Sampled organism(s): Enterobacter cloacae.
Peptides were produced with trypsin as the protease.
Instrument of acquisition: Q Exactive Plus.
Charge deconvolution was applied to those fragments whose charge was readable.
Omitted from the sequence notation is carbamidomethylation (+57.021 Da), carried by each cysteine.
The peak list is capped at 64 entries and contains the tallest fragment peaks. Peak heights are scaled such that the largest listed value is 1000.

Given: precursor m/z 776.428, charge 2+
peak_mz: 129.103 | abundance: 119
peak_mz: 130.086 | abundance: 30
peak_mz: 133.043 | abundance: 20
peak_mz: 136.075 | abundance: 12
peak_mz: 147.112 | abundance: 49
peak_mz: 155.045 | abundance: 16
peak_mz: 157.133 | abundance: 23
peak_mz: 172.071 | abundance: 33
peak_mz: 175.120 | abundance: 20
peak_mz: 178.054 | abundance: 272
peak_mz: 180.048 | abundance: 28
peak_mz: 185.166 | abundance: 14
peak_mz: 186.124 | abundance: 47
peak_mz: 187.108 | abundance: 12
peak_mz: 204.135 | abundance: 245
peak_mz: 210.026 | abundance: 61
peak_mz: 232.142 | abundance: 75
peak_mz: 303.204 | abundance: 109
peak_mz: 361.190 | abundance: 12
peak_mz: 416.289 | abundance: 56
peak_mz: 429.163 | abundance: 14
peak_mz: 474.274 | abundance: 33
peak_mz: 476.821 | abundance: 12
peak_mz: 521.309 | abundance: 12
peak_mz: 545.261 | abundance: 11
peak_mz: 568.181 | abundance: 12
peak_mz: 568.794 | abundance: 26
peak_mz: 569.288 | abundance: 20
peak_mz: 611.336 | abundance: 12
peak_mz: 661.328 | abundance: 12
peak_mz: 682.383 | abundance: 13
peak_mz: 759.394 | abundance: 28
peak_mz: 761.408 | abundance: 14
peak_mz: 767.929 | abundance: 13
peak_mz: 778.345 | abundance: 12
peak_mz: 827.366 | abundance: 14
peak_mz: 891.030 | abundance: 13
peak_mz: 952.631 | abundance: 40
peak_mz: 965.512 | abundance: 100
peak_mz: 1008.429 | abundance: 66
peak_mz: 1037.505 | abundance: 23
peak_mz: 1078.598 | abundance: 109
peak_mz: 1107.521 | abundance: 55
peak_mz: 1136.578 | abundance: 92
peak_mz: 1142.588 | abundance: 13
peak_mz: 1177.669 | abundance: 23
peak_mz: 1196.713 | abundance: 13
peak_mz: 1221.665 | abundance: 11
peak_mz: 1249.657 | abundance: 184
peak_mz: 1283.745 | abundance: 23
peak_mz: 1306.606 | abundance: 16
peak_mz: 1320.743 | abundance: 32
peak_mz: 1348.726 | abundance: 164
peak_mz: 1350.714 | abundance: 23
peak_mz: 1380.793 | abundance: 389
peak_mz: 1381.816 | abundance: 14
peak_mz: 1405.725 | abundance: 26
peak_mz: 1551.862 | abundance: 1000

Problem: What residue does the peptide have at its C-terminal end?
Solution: Lysine [K].

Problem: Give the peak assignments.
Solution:
129.103 y1-H2O
130.086 y1-NH3
147.112 y1
155.045 b2-NH3
172.071 b2
186.124 y2-H2O
187.108 y2-NH3
204.135 y2
303.204 y3
416.289 y4
429.163 internal PSED
476.821 y9²⁺
568.794 b11²⁺
682.383 y13-NH3²⁺
767.929 prec-NH3²⁺
827.366 b8
952.631 y9
1037.505 b10
1136.578 b11
1196.713 y11
1221.665 a12
1249.657 b12
1283.745 y12
1348.726 b13
1380.793 y13
1405.725 b14
1551.862 prec

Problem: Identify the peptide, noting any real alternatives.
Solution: GNPSEDARPIVLVGK [99%]

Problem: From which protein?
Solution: Probable cytosol aminopeptidase (pepA, A0A427KQP1), residues 256 to 270.